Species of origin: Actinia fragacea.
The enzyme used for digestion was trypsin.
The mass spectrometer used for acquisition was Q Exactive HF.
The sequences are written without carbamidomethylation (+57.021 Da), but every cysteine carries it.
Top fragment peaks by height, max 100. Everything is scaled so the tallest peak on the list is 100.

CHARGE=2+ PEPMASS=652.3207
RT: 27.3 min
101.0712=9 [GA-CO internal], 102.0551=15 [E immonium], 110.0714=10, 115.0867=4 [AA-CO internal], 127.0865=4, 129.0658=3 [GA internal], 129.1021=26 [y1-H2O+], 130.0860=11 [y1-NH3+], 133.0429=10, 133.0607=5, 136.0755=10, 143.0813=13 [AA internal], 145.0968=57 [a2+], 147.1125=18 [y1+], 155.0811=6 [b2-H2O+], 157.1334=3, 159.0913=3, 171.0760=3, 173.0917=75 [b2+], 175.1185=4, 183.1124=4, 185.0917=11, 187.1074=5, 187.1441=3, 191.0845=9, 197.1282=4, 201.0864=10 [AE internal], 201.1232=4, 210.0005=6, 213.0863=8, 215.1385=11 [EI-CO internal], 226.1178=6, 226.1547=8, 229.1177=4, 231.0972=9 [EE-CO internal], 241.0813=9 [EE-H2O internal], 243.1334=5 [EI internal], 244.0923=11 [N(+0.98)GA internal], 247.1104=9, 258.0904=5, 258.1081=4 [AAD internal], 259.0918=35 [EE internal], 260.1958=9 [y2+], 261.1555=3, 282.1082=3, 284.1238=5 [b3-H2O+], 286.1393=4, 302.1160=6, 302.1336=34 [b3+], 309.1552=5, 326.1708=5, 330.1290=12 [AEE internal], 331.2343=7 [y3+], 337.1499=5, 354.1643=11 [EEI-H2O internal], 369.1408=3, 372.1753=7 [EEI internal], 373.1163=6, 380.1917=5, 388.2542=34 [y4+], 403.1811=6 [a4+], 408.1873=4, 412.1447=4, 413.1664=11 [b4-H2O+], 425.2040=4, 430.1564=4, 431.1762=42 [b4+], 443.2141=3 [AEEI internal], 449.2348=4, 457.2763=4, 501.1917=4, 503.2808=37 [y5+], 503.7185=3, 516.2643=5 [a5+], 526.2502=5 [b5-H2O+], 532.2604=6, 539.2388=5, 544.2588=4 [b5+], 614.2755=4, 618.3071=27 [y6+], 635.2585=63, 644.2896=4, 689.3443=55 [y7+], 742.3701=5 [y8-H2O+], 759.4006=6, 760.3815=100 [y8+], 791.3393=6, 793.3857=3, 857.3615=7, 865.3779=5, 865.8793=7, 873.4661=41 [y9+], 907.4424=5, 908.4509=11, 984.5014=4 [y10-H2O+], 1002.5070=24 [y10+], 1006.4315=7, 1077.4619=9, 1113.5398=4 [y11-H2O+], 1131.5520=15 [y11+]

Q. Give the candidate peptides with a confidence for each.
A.
- TAEEIAADN(+0.98)GALK [99%]

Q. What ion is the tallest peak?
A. m/z 760.3815 is labelled y8+, which refers to the last 8 residues (AADNGALK), charge 1+.

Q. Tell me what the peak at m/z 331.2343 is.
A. Ion: y3+. m/z: 331.2343. Corresponds to the last 3 residues (ALK), charge 1+.

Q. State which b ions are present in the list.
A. b2, b3, b4 and b5.

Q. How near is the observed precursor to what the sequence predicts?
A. A theoretical m/z of 652.3224 puts the error at -2.7 ppm.